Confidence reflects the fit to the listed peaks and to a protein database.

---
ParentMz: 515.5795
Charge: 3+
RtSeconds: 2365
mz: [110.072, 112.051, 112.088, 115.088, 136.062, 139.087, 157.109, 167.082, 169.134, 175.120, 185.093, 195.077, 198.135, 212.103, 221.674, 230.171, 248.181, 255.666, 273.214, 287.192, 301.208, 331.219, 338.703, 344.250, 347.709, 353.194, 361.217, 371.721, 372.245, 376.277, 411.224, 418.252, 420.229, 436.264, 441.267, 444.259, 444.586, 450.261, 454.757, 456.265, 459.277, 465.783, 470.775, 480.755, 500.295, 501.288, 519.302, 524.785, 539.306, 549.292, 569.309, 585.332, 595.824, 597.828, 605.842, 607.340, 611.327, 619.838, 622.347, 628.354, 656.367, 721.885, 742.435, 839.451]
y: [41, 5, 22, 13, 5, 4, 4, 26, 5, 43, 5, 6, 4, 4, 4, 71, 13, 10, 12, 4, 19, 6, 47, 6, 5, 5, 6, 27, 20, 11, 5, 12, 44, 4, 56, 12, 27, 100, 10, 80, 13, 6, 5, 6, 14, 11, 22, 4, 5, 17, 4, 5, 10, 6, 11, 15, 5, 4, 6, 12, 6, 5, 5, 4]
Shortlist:
1) (tmt)-AAS(ph)PS(ph)PQSVRR (confidence 0.99)
Molecular formula: C55[13C]4H104N19[15N]O24P2
Mass error: +3.5 ppm
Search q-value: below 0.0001
Order not shown by the fragments: S3-S5, P6-V9
Interpreted peaks: y(1) +R at 175.12; y(2) +R at 331.22; y(6) at 742.44; y(6)^2+ at 371.72; b(1) +(tmt)-A at 301.21; b(2) +A at 372.25; y(1)-18 at 157.11; y(4)-17 at 500.30; y(5)-17 at 628.35; y(8)-98^2+ at 454.76; b(3)-98 at 441.27; a(1) at 273.21; a(2) at 344.25; imm. R-17 at 112.09; intact tag at 230.17

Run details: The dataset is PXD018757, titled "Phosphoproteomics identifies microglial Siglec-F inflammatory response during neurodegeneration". The specimen is from Mus musculus. Recorded for this sample: method: TMT labelled, phosphopeptide enrichment, LC-MS/MS. The protein sample was treated with trypsin for digestion. Fragmented using HCD.